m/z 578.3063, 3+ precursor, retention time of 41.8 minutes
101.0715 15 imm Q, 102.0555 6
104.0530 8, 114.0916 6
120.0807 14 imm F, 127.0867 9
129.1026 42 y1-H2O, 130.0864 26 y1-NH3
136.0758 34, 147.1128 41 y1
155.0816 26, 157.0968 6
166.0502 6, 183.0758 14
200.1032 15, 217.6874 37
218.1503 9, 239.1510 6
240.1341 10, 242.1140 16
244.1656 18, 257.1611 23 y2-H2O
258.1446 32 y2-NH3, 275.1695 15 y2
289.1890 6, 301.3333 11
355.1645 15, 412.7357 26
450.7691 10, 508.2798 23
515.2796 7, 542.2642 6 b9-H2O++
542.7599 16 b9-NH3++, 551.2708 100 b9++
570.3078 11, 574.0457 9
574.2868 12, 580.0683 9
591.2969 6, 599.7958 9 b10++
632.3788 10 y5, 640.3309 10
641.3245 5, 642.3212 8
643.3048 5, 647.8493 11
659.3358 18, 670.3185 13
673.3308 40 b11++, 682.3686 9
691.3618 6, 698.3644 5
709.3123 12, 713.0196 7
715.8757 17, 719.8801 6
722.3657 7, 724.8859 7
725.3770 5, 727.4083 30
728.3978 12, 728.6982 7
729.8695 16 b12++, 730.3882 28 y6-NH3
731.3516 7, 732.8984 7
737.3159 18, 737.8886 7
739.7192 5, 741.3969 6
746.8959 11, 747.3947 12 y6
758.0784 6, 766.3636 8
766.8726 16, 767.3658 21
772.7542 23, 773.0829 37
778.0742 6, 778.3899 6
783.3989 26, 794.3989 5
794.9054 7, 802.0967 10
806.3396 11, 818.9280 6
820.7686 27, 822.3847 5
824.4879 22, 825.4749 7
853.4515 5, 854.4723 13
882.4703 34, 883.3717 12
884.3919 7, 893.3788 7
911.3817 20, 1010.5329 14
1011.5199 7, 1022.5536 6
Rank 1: RFHGRAFNDPFIQK, probability 0.90
Mods: none
Molecular formula: C80H117N25O19
Calculated mass: 1731.8958 Da
Bond coverage: 6 of 13
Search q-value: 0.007
From protein: Heat shock protein 105 kDa (Hsph1, Q61699)
Position in protein: 69-82
Taxon: Mus musculus
Order taken from the database: R1-N8

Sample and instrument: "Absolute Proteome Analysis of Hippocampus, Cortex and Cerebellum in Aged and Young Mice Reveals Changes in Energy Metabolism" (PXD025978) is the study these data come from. Species: Mus musculus. Sample details: strain: C57BL/10J; extract: SDS lysate, MED FASP LysC and trypsin digest. The proteins were cleaved with trypsin. The peptide ions were fragmented by HCD; the mass spectrometer was Q Exactive HF.